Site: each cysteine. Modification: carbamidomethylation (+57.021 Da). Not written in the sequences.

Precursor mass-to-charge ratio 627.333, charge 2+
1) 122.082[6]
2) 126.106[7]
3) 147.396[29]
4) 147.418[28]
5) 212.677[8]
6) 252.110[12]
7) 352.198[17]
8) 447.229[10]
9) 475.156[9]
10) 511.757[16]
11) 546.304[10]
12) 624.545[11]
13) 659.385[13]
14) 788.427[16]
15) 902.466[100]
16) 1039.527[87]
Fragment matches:
- y(4), 447.229
- y(5), 546.304
- y(6), 659.385
- y(7), 788.427
- y(8), 902.466
- y(9), 1039.527
- b(3), 352.198
- b(9)^2, 511.757
- HN internal, 252.110
Top hit: TLHNEIVSQGR
Certainty: secure, 99%
Alternatives: nothing close
Elemental formula: C52H88N18O18; Calculated mass: 1252.6524 Da; Observed mass: 1252.651 Da; Order taken from the database: T1-L2, S8-Q9, G10-R11

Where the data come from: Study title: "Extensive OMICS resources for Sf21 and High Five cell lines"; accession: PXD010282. Species in the dataset: Spodoptera frugiperda and Trichoplusia ni. The sample was digested using trypsin. Fragments with a clear isotope pattern were recalculated as singly charged ions.